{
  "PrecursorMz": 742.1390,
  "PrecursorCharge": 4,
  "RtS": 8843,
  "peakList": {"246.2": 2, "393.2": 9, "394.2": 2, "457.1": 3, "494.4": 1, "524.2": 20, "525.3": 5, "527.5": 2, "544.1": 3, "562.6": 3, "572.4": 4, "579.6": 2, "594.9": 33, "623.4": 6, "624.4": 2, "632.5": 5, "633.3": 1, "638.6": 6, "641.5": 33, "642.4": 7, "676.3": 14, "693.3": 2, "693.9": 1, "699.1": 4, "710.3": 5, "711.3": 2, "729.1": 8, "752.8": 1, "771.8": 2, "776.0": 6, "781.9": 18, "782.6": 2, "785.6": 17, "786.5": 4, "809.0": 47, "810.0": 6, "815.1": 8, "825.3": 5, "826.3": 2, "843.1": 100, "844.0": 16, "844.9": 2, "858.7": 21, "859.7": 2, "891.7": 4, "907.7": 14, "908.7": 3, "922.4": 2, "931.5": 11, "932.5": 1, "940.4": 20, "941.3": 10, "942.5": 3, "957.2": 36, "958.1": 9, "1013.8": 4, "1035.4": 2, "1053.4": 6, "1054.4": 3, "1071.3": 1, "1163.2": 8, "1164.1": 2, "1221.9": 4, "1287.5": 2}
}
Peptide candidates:
* (tmt)-TLPPVHLVAC(nem)ALDPMLDDSVMFAR [confident]
Molecular formula: C130[13C]4H214N31[15N]O37S3; Monoisotopic mass: 2964.5114 Da; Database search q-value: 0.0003; From protein: Hormone-sensitive lipase (Lipe, P54310); Protein's organism: Mus musculus; Observed mass: 2964.527 Da
Fragment matches:
  246.2 y2
  393.2 y3
  524.2 y4
  623.4 y5
  710.3 y6
  825.3 y7
  940.4 y8
  1053.4 y9
  641.5 y11^2
  809.0 y21^3
  544.1 b8^2
  729.1 b11^2
  785.6 b12^2
  843.1 b13^2
  891.7 b14^2
  957.2 b15^2
  1013.8 b16^2
  922.4 y8-H2O
  781.9 y14-H2O^2
  931.5 y16-H2O^2
  1163.2 b19-H2O^2
  394.2 y3+i
  525.3 y4+i
  624.4 y5+i
  711.3 y6+i
  826.3 y7+i
  941.3 y8+i
  1054.4 y9+i

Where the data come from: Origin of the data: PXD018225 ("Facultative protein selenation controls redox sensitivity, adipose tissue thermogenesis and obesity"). Sample species: Mus musculus. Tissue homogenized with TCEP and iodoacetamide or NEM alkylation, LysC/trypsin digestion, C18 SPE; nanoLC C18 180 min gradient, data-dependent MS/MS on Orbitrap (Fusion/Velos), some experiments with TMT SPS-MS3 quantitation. Protein cleavage by trypsin. MS instrument: LTQ Orbitrap Velos | fragmentation: CID. The fragment scans are low resolution (about ±0.5 m/z).